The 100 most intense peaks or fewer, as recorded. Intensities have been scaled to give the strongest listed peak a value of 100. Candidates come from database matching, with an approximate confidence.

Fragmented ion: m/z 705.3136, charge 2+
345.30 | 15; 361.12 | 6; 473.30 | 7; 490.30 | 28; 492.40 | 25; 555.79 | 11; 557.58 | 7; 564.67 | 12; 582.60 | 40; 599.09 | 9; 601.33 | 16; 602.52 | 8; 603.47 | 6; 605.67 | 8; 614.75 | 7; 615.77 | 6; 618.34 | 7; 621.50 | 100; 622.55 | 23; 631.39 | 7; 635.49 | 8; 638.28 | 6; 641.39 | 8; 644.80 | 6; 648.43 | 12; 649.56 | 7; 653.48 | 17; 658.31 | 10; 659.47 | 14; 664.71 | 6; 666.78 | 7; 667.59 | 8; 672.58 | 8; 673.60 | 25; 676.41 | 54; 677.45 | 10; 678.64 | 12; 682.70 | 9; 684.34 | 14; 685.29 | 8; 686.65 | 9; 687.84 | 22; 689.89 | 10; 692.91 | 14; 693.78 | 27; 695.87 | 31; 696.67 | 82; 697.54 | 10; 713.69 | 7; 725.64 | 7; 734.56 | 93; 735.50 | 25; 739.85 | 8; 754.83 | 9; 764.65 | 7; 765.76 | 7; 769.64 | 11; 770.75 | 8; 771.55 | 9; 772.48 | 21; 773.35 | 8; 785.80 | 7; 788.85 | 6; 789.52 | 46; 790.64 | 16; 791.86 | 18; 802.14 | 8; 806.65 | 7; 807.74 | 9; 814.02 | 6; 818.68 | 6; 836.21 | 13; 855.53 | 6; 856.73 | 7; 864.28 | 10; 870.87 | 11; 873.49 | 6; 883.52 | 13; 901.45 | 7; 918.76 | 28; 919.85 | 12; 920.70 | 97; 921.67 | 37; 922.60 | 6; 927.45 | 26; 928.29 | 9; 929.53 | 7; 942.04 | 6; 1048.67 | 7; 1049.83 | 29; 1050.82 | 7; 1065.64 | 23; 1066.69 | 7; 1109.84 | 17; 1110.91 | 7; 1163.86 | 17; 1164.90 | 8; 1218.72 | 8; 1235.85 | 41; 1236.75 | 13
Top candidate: DMNEWIEM[Oxidation]GLR
Confidence: high
Other candidates: none
Chemical formula: C59H92N16O20S2 | Theoretical neutral mass: 1408.6115 Da | Matched intensity: 56% | Cleavages seen: 8 of 10 | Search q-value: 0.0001
Annotated peaks:
y3	345.30
b4-NH3	473.30
b4	490.30
y4	492.40
y9^2	582.60
y5	621.50
y5 iso1	622.55
b5-NH3	659.47
b5	676.41
b5 iso1	677.45
parent-H2O^2	696.67
y6	734.56
y6 iso1	735.50
b6-H2O	771.55
b6-NH3	772.48
b6-NH3 iso1	773.35
b6	789.52
b6 iso1	790.64
b7-NH3	901.45
y7	920.70
y7 iso1	921.67
b8-NH3	1048.67
y8	1049.83
y8 iso1	1050.82
b8	1065.64
b8 iso1	1066.69
y9	1163.86
y9 iso1	1164.90
b10-NH3	1218.72
b10	1235.85
b10 iso1	1236.75

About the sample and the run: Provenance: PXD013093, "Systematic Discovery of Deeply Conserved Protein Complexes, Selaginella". The sample was sourced from Selaginella moellendorffii. Cleavage enzyme: trypsin. Data were collected on Orbitrap Fusion Lumos. Low-resolution MS/MS; allow 0.5 m/z on fragment masses.